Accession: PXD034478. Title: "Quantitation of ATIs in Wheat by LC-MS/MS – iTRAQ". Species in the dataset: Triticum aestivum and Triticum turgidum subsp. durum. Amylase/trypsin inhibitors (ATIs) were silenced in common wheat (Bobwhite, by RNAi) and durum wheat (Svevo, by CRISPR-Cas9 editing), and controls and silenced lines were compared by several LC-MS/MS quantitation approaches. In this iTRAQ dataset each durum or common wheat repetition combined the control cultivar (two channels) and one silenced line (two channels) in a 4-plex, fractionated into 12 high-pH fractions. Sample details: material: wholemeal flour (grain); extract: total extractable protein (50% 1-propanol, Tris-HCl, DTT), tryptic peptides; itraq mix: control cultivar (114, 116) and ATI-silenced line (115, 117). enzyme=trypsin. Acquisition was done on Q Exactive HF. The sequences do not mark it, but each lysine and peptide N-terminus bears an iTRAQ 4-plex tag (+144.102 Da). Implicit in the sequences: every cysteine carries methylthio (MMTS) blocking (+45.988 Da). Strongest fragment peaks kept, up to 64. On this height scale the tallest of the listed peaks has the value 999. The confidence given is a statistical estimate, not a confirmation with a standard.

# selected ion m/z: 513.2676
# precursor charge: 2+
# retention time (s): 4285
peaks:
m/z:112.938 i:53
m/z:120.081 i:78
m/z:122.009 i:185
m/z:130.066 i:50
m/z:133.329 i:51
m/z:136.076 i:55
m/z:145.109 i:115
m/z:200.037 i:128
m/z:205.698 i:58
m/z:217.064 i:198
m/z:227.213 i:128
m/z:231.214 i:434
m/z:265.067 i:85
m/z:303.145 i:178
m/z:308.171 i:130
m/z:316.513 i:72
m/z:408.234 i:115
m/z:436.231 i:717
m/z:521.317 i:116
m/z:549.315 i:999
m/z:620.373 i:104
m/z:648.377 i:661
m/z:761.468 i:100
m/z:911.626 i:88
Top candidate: YQIVLCP
Conf.: 0.95
Modifications: only the fixed ones | Monoisotopic mass: 1024.5207 Da | Mass error: -0.1 ppm | Matched intensity: 63% | Bonds covered: 5 of 6 | Measured neutral mass: 1024.521 Da | Termini: one end was not made by the enzyme | Order taken from the database: C6-P7
Peaks accounted for: y2 at 265.067, b1 at 308.171, b2 at 436.231, b3 at 549.315, b4 at 648.377, b5 at 761.468, a2 at 408.234, a3 at 521.317, imm. Y at 136.076, cleaved tag at 145.109